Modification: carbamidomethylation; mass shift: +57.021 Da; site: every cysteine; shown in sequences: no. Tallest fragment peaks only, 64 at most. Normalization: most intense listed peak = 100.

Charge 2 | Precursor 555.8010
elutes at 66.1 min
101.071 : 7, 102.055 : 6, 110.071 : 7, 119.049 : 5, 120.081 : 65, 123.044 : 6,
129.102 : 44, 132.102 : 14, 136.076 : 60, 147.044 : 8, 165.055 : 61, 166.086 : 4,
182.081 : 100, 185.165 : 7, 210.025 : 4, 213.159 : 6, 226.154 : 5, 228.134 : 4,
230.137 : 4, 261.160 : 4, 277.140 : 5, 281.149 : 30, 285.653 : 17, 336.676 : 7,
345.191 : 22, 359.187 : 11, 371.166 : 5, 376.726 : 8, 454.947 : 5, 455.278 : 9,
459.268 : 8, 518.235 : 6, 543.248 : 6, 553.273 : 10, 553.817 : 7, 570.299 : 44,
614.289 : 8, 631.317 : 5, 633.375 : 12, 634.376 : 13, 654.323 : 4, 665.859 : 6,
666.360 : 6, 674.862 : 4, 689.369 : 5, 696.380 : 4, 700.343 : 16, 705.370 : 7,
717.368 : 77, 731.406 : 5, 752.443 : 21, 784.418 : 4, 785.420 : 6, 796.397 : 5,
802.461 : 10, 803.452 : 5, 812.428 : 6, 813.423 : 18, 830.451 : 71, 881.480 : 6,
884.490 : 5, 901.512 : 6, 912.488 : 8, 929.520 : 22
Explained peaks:
mz,ion
182.081,y1
281.149,y2
570.299,b5
285.653,b5^2
717.368,b6
359.187,b6^2
830.451,b7
929.520,b8
553.273,b5-NH3
277.140,b5-NH3^2
700.343,b6-NH3
813.423,b7-NH3
912.488,b8-NH3
689.369,a6
802.461,a7
185.165,internal LV-CO
213.159,internal LV
261.160,internal FL
371.166,internal NQQ
518.235,internal NQQF
101.071,imm(Q)
120.081,imm(F)
136.076,imm(Y)
Candidate: KANQQFLVY, probability 99%
PTMs: none; Precursor error: +0.5 ppm; Bonds covered: 4 of 8; Taxon: Homo sapiens; Observed mass: 1109.587 Da; Order taken from the database: K1-Q5

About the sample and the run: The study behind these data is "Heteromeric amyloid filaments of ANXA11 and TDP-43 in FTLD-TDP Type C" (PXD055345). The sample material stems from Homo sapiens. Sample details: material: prefrontal cortex, sarkosyl-insoluble filament extract; clinical group: FTLD-TDP type C; extract: sarkosyl-insoluble, chymotrypsin digest; fraction: 3. Digestion was done with chymotrypsin. Acquisition: HCD on Q Exactive Plus.